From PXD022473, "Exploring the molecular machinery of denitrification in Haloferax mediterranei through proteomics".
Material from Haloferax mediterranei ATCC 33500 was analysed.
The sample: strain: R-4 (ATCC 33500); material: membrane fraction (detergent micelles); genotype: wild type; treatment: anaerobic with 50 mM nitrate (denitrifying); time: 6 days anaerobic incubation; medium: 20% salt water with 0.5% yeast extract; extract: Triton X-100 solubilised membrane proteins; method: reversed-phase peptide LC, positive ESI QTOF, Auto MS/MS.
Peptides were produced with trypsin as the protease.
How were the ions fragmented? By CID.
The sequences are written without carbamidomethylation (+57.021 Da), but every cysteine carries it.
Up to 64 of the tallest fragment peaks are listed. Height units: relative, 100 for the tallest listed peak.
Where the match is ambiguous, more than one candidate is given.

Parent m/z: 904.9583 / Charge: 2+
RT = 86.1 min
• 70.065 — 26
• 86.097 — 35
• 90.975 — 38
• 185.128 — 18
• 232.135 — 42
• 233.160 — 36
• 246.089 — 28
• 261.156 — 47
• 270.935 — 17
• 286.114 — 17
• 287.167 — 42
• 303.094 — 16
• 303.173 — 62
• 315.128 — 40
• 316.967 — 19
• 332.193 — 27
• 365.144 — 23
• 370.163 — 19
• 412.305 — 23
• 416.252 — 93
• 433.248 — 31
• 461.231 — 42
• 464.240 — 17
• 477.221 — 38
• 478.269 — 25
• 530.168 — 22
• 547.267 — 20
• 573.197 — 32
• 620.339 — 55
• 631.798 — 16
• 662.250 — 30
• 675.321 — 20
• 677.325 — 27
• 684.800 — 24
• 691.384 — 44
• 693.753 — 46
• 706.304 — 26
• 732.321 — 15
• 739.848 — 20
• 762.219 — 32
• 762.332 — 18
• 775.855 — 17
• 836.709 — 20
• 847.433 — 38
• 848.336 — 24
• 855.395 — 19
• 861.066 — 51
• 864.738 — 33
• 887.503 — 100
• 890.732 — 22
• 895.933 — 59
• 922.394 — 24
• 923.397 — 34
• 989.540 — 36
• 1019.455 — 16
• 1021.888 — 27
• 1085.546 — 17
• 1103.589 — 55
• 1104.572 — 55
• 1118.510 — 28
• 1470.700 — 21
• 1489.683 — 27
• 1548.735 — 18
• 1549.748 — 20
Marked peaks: 232.135 [y2] | 303.173 [y3] | 416.252 [y4] | 620.339 [y6] | 691.384 [y7] | 887.503 [y9] | 1103.589 [y11] | 1548.735 [y15] | 261.156 [b2] | 332.193 [b3] | 461.231 [b4] | 706.304 [b6] | 922.394 [b8] | 1019.455 [b9] | 1118.510 [b10] | 1085.546 [y11-H2O] | 1489.683 [b14-NH3] | 233.160 [a2] | 895.933 [p-H2O²⁺] | 315.128 [int AEN] | 70.065 [imm. P] | 86.097 [imm. L/I] | 1549.748 [y15 iso1]
Call: FIAENMDTPVAGFIAGR [good]
Modified residues: none | Calculated mass: 1807.8927 Da | Share of listed intensity explained: 46% | Protein: Succinate--CoA ligase [ADP-forming] subunit alpha (sucD, I3R7E4) | Taxon: Haloferax mediterranei | Measured neutral mass: 1807.902 Da | Order taken from the database: F1-I2, N5-M6, D7-T8, G12-F13, G16-R17